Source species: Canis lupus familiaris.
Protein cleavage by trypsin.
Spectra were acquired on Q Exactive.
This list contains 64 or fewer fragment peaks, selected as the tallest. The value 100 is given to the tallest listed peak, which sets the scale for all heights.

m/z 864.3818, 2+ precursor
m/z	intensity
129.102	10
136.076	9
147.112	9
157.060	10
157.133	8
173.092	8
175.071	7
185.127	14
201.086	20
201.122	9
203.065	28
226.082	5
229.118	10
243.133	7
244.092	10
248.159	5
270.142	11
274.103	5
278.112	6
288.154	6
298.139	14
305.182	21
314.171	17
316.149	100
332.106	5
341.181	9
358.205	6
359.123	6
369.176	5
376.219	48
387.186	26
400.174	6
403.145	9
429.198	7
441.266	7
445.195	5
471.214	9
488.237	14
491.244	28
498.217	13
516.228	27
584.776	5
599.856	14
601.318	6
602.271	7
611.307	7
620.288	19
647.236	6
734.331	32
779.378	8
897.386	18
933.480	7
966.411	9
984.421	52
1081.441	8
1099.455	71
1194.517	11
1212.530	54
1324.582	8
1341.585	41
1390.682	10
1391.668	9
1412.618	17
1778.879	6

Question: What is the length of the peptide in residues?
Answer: It contains 16 residues.

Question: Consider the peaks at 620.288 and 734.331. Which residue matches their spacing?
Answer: Gap: 114.043 | Match: asparagine (N) | Residue mass: 114.043

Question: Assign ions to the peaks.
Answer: [(147.112, "y1 +K"), (248.159, "y2 +T"), (305.182, "y3 +G"), (376.219, "y4 +A"), (491.244, "y5 +D"), (620.288, "y6 +E"), (734.331, "y7 +N"), (897.386, "y8 +Y"), (984.421, "y9 +S"), (1099.455, "y10 +D"), (1212.530, "y11 +L"), (1341.585, "y12 +E"), (1412.618, "y13 +A"), (203.065, "b2 +SD"), (316.149, "b3 +L"), (387.186, "b4 +A"), (516.228, "b5 +E"), (129.102, "y1-H2O"), (358.205, "y4-H2O"), (602.271, "y6-H2O"), (966.411, "y9-H2O"), (1081.441, "y10-H2O"), (1194.517, "y11-H2O"), (298.139, "b3-H2O"), (369.176, "b4-H2O"), (498.217, "b5-H2O"), (611.307, "b6-H2O"), (175.071, "a2"), (288.154, "a3"), (488.237, "a5"), (157.133, "internal LA-CO"), (173.092, "internal AE-CO"), (185.127, "internal LA"), (201.086, "internal AE"), (201.122, "internal DL-CO"), (226.082, "internal NE-H2O"), (229.118, "internal DL"), (243.133, "internal EL"), (244.092, "internal NE"), (278.112, "internal YN"), (314.171, "internal LAE"), (429.198, "internal DLAE"), (136.076, "immonium Y")]

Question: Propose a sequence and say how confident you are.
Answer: SDLAELDSYNEDAGTK
Probability correct: 0.99

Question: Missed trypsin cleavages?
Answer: No, none.

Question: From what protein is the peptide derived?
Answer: Protein phosphatase 1B (PPM1B, A0A8C0N3R5), residues 458 to 473.